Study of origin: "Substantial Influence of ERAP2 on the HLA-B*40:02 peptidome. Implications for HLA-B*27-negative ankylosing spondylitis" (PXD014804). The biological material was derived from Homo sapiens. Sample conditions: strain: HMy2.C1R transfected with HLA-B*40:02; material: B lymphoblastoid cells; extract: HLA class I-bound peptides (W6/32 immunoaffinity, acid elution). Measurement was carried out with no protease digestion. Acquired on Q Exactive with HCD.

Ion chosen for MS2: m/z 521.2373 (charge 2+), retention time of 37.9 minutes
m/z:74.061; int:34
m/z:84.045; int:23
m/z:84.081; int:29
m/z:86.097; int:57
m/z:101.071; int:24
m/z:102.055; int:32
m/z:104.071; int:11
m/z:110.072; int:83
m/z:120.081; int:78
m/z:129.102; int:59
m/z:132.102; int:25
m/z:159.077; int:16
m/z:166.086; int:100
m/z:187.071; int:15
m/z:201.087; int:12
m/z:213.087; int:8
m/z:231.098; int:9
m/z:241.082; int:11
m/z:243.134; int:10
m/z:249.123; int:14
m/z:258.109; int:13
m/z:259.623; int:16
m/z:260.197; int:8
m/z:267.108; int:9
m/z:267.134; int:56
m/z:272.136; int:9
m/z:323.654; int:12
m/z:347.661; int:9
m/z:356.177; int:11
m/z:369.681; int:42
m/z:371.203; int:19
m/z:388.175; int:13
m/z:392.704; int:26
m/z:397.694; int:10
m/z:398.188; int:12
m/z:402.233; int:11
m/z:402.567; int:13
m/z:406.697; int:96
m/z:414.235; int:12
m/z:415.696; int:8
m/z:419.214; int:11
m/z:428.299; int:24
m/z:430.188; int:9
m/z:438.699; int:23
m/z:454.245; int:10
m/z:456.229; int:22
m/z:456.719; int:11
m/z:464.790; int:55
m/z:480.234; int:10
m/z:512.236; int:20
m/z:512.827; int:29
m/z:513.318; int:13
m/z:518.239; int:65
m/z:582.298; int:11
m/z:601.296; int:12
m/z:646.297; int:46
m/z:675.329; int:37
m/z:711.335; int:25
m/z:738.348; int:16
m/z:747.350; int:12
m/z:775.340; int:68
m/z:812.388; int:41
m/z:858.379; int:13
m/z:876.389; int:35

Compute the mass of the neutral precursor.
1040.460 Da; that is (m/z − 1.00728) times 2.

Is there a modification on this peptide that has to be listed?
Yes, it carries oxidation on M4.

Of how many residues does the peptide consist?
The peptide is 8 residues long.

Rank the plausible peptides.
RDVM[Oxidation]QETF
Chance of being right: 0.99

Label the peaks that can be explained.
y1 166.086, y2 267.134, b2 272.136, b3 371.203, b4 518.239, b4++ 259.623, b5 646.297, b5++ 323.654, b6 775.340, b6++ 388.175, b7 876.389, b7++ 438.699, y2-H2O 249.123, b5-CH4SO 582.298, b7-CH4SO 812.388, b7-H2O 858.379, b7-NH3++ 430.188, a6 747.350, parent-H2O++ 512.236, imm T 74.061, imm E-H2O 84.045, imm Q 101.071, imm E 102.055, imm F 120.081

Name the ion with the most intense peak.
The ion at m/z 166.086 is y1, corresponding to the last residue (F), charge 1+.